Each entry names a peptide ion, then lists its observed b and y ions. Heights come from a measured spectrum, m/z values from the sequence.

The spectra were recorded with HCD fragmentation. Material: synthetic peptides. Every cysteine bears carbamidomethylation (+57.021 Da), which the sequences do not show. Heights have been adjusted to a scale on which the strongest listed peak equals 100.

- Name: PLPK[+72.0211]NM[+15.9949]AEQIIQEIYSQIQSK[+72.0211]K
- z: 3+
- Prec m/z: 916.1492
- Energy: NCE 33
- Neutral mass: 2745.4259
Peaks
1423.743 | 27.9 = y_11
1323.698 | 22.1 = b_11
1295.684 | 30.9 = y_10
1210.614 | 55.5 = b_10
1166.642 | 43.5 = y_9
1097.530 | 58.6 = b_9
1053.557 | 100.0 = y_8
1036.522 | 15.8 = b_17 2+
969.471 | 28.3 = b_8
890.494 | 50.3 = y_7
840.428 | 19.1 = b_7
803.462 | 21.4 = y_6
790.903 | 12.8 = b_13 2+
769.391 | 10.4 = b_6
675.404 | 27.0 = y_5
662.352 | 21.8 = b_11 2+
605.810 | 27.5 = b_10 2+
562.320 | 37.7 = y_4
549.268 | 24.0 = b_9 2+
508.313 | 18.4 = b_4
485.239 | 30.6 = b_8 2+
434.261 | 57.2 = y_3
385.199 | 16.1 = b_6 2+
347.229 | 32.4 = y_2
211.144 | 94.3 = b_2
147.113 | 62.8 = y_1

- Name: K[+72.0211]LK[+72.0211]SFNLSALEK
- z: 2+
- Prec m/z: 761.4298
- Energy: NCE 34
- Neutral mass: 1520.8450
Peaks
1321.736 | 20.4 = y_11
1208.652 | 100.0 = y_10
1008.536 | 91.4 = y_9
921.504 | 32.8 = y_8
862.467 | 8.3 = b_6
774.436 | 22.8 = y_7
660.393 | 19.0 = y_6
604.830 | 5.5 = y_10 2+
601.356 | 3.2 = b_4
547.309 | 38.8 = y_5
514.324 | 57.7 = b_3
460.277 | 19.6 = y_4
389.239 | 17.3 = y_3
314.207 | 43.4 = b_2
276.155 | 24.2 = y_2
147.113 | 38.5 = y_1

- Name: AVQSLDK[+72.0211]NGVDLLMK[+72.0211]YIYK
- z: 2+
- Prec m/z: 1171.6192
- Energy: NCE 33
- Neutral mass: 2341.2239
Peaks
1843.951 | 14.3 = y_14
1728.924 | 11.2 = y_13
1528.808 | 28.4 = y_12
1414.765 | 44.9 = y_11
1357.744 | 9.7 = y_10
1312.674 | 4.4 = b_12
1258.675 | 47.7 = y_9
1143.648 | 28.9 = y_8
1030.564 | 34.1 = y_7
985.495 | 7.5 = b_9
928.473 | 8.0 = b_8
917.480 | 67.2 = y_6
786.440 | 73.2 = y_5
614.314 | 11.4 = b_6
600.299 | 6.1 = b_11 2+
586.324 | 93.3 = y_4
499.287 | 7.6 = b_5
423.260 | 49.4 = y_3
386.203 | 39.2 = b_4
310.176 | 100.0 = y_2
299.171 | 58.4 = b_3
171.113 | 49.6 = b_2
147.113 | 42.3 = y_1

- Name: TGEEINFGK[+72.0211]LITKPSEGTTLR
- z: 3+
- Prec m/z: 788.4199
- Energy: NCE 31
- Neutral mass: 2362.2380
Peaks
1375.710 | 10.5 = b_12
1315.758 | 2.9 = y_12
1202.674 | 20.6 = y_11
1131.602 | 1.0 = y_20 2+
1103.092 | 7.6 = y_19 2+
1095.070 | 4.7 = b_20 2+
1089.590 | 42.3 = y_10
1048.495 | 6.9 = b_9
1038.570 | 26.3 = y_18 2+
988.005 | 6.3 = b_18 2+
974.049 | 6.7 = y_17 2+
937.481 | 2.5 = b_17 2+
917.507 | 37.2 = y_16 2+
860.447 | 66.4 = y_8
848.378 | 5.7 = b_8
800.933 | 18.4 = b_14 2+
786.951 | 33.5 = y_14 2+
688.359 | 13.0 = b_12 2+
658.383 | 1.6 = y_12 2+
644.289 | 5.4 = b_6
547.320 | 2.3 = y_5
545.299 | 25.5 = y_10 2+
530.246 | 8.1 = b_5
494.775 | 4.7 = y_9 2+
430.727 | 7.1 = y_8 2+
417.162 | 57.4 = b_4
288.203 | 21.9 = y_2
288.119 | 43.4 = b_3
175.119 | 100.0 = y_1
159.076 | 50.0 = b_2

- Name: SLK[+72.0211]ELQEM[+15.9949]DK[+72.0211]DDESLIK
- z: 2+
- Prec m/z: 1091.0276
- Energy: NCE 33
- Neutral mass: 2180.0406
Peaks
1651.773 | 10.0 = y_13
1538.689 | 11.4 = y_12
1410.630 | 15.4 = y_11
1281.588 | 15.0 = y_10
1134.552 | 27.1 = y_9
1019.526 | 24.9 = y_8
819.409 | 22.7 = y_7
704.383 | 33.8 = y_6
643.366 | 13.2 = b_5
589.356 | 25.5 = y_5
530.282 | 47.8 = b_4
460.313 | 26.5 = y_4
401.239 | 100.0 = b_3
373.281 | 8.1 = y_3
260.197 | 22.9 = y_2
201.123 | 14.0 = b_2
147.113 | 19.8 = y_1

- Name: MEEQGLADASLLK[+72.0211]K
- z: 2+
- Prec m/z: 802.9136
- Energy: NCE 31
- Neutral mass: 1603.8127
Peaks
1344.737 | 2.0 = y_12
1215.694 | 3.4 = y_11
1087.636 | 38.7 = y_10
1030.614 | 3.1 = y_9
945.398 | 3.6 = b_9
917.530 | 55.0 = y_8
874.361 | 3.0 = b_8
846.493 | 19.8 = y_7
759.334 | 6.6 = b_7
731.466 | 34.5 = y_6
688.297 | 4.9 = b_6
660.429 | 10.4 = y_5
575.213 | 16.6 = b_5
573.397 | 3.9 = y_4
518.192 | 4.6 = b_4
460.313 | 35.2 = y_3
459.269 | 2.7 = y_8 2+
390.133 | 21.1 = b_3
347.229 | 52.5 = y_2
261.090 | 60.2 = b_2
147.113 | 100.0 = y_1

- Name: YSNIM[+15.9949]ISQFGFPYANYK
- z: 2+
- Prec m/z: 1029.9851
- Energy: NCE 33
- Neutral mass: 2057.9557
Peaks
1321.621 | 23.8 = y_11
1106.531 | 27.5 = y_9
959.462 | 30.8 = y_8
755.372 | 100.0 = y_6
738.349 | 21.4 = b_6
625.265 | 19.4 = b_5
495.256 | 19.8 = y_4
478.230 | 19.9 = b_4
424.219 | 20.7 = y_3
365.146 | 33.7 = b_3
310.176 | 17.0 = y_2
251.103 | 11.8 = b_2
147.113 | 21.6 = y_1

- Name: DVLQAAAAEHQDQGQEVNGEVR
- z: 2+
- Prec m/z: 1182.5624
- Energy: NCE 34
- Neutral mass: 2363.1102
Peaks
1908.880 | 17.3 = y_18
1837.842 | 28.3 = y_17
1766.805 | 25.1 = y_16
1695.768 | 30.7 = y_15
1624.731 | 27.8 = y_14
1495.688 | 47.1 = y_13
1358.630 | 40.1 = y_12
1230.571 | 41.8 = y_11
1115.544 | 51.3 = y_10
1075.515 | 17.5 = y_20 2+
987.485 | 19.7 = y_9
954.943 | 15.2 = y_18 2+
883.906 | 23.9 = y_16 2+
848.388 | 19.6 = y_15 2+
802.405 | 16.4 = y_7
748.348 | 12.5 = y_13 2+
673.363 | 33.7 = y_6
669.357 | 15.9 = b_7
598.320 | 20.0 = b_6
574.294 | 14.0 = y_5
527.282 | 25.0 = b_5
460.251 | 16.6 = y_4
456.245 | 16.9 = b_4
274.187 | 41.6 = y_2
215.103 | 39.5 = b_2
175.119 | 100.0 = y_1

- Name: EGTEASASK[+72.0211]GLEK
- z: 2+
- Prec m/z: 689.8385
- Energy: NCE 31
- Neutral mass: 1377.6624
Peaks
1249.627 | 0.9 = y_12
1192.606 | 2.4 = y_11
1091.558 | 27.8 = y_10
990.437 | 0.3 = b_10
962.515 | 52.1 = y_9
933.416 | 1.6 = b_9
891.478 | 100.0 = y_8
804.446 | 52.1 = y_7
733.409 | 44.9 = y_6
646.377 | 58.1 = y_5
625.317 | 2.4 = y_12 2+
575.231 | 1.7 = b_6
552.264 | 0.5 = b_11 2+
546.283 | 1.3 = y_10 2+
488.199 | 6.2 = b_5
467.212 | 1.3 = b_9 2+
446.261 | 52.0 = y_4
417.162 | 14.3 = b_4
402.727 | 0.9 = y_7 2+
389.239 | 9.5 = y_3
288.119 | 21.9 = b_3
276.155 | 20.5 = y_2
187.071 | 12.8 = b_2
147.113 | 51.5 = y_1